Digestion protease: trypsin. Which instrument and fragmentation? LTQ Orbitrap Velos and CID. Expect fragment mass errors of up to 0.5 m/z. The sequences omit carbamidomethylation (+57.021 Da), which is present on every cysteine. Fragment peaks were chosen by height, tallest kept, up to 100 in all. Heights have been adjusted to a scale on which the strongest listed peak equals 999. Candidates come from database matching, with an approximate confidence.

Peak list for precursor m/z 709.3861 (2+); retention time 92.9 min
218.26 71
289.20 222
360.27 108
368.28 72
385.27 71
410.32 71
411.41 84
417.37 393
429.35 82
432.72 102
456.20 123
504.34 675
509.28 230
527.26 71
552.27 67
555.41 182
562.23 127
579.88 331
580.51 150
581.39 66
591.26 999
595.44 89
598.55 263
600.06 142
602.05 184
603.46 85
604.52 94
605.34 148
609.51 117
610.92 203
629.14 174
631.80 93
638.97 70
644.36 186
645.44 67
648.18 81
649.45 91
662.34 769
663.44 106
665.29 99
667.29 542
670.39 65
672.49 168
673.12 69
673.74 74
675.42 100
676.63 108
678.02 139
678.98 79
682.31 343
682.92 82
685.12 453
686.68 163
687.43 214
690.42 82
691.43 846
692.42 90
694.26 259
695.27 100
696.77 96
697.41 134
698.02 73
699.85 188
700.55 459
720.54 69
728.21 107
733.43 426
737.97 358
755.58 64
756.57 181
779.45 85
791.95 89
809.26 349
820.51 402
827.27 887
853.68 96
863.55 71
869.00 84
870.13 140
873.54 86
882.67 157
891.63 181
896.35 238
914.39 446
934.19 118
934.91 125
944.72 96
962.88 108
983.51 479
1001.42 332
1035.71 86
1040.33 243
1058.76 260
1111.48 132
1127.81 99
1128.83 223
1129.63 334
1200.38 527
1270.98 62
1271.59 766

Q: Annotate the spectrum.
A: {"591.26": "y7", "827.27": "b10", "662.34": "y8", "1271.59": "b16", "504.34": "y6", "667.29": "b8-H2O", "983.51": "b12-H2O", "700.55": "prec-H2O²⁺", "914.39": "b11", "733.43": "y9", "820.51": "y10", "417.37": "y5", "1129.63": "b14", "1001.42": "b12", "509.28": "b6-H2O", "289.20": "y3", "644.36": "y8-H2O", "891.63": "y11", "756.57": "b9", "1111.48": "b14-H2O", "456.20": "b5", "609.51": "y15²⁺", "360.27": "y4", "663.44": "y8 M+1", "368.28": "b4-NH3", "527.26": "b6", "385.27": "b4", "218.26": "y2"}

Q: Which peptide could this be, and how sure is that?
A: SLALAAASAASSGAAAK
Assignment confidence: 0.99